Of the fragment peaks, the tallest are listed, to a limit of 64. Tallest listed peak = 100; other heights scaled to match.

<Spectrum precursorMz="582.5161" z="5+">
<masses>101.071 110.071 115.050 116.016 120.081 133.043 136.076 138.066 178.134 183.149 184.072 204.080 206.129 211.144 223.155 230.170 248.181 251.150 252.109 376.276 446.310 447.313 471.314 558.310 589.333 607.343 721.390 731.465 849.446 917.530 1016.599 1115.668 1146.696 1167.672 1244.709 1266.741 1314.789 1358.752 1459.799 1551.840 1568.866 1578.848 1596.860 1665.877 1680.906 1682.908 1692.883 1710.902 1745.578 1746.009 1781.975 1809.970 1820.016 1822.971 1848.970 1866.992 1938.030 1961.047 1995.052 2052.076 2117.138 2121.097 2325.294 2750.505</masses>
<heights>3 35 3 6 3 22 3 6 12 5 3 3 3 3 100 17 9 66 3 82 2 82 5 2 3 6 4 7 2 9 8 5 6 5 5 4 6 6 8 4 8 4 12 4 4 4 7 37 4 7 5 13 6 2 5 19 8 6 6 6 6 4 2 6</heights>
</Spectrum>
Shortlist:
#1 HIPLYK(tmt)GEVVENTHNVGAGGC(cam)AK(tmt)	90%
Modified residues: a TMT 6/10/11-plex tag on K6, carbamidomethylation on C21 and a TMT 6/10/11-plex tag on K23 | Chemical formula: C122[13C]8H208N34[15N]2O37S | Theoretical neutral mass: 2907.5431 Da | Error: +0.4 ppm | Protein match: Gastrokine-2 (GKN2, Q86XP6) | Species: Homo sapiens
Peaks accounted for:
immonium H	110.071
internal GG	115.050
immonium C(cam)	133.043
immonium Y	136.076
internal IP-CO	183.149
internal IP	211.144
a2+	223.155
cleaved tag	230.170
b2+	251.150
internal HN	252.109
y1+	376.276
y2+	447.313
y3-H2O+	589.333
y3+	607.343
y5+	721.390
internal PLYK(tmt)	731.465
y7+	849.446
internal PLYK(tmt)GE	917.530
b8+	1167.672
b9+	1266.741
b15+	1961.047
b17+	2117.138

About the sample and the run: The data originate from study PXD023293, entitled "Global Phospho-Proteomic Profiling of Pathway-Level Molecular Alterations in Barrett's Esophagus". The sample material stems from Homo sapiens. The sample: material: esophageal biopsy; multiplexed: Barrett's esophagus, paired adjacent normal and non-Barrett's control biopsies. Protease used: trypsin. Acquisition was done on Q Exactive HF-X. Fragment m/z values are singly charged equivalents where a charge could be assigned, and as recorded otherwise.